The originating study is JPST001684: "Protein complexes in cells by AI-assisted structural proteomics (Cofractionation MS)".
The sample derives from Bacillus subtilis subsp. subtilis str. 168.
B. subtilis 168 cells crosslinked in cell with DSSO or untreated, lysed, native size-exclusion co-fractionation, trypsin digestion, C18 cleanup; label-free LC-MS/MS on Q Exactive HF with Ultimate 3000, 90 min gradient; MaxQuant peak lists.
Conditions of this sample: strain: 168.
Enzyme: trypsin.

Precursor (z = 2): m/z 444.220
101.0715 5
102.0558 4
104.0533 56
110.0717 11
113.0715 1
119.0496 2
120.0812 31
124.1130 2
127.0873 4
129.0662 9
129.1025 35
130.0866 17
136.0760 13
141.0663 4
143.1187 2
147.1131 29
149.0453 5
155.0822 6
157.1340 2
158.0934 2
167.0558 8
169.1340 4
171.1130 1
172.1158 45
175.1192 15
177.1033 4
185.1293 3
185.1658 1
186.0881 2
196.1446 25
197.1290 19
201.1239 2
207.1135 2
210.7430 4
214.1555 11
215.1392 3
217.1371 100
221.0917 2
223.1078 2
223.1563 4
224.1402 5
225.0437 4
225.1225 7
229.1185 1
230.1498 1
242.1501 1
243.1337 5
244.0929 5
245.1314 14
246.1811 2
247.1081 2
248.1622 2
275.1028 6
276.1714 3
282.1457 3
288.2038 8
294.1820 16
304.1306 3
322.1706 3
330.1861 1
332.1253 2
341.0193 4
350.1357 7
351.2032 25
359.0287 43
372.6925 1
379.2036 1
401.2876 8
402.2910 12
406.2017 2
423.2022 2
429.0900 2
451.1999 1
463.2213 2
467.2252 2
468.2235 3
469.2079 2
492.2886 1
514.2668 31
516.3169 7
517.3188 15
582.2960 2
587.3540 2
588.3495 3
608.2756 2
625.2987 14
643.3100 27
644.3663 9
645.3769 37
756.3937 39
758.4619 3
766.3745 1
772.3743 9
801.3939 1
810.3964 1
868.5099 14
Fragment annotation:
m/z 147.1131: y1
m/z 294.1820: y2
m/z 351.2032: y3
m/z 514.2668: y4
m/z 643.3100: y5
m/z 756.3937: y6
m/z 245.1314: b2
m/z 129.1025: y1-18
m/z 130.0866: y1-17
m/z 276.1714: y2-18
m/z 625.2987: y5-18
m/z 217.1371: a2
m/z 215.1392: int(LE-28)
m/z 221.0917: int(YG)
m/z 225.1225: int(LE-18)
m/z 243.1337: int(LE)
m/z 332.1253: int(EYG-18)
m/z 350.1357: int(EYG)
m/z 463.2213: int(LEYG)
m/z 102.0558: immonium E
m/z 104.0533: immonium M
m/z 120.0812: immonium F
m/z 136.0760: immonium Y
Likeliest peptide: MLEYGFK [secure]
PTMs: none
Chemical formula: C42H62N8O11S
Monoisotopic mass: 886.4259 Da
Matched intensity: 52%
Cleavages seen: 6 of 6
Protein: Nicotinate phosphoribosyltransferase (pncB, O32090)
Position in protein: 1-7
Species: Bacillus subtilis
Residues the ladder does not order: none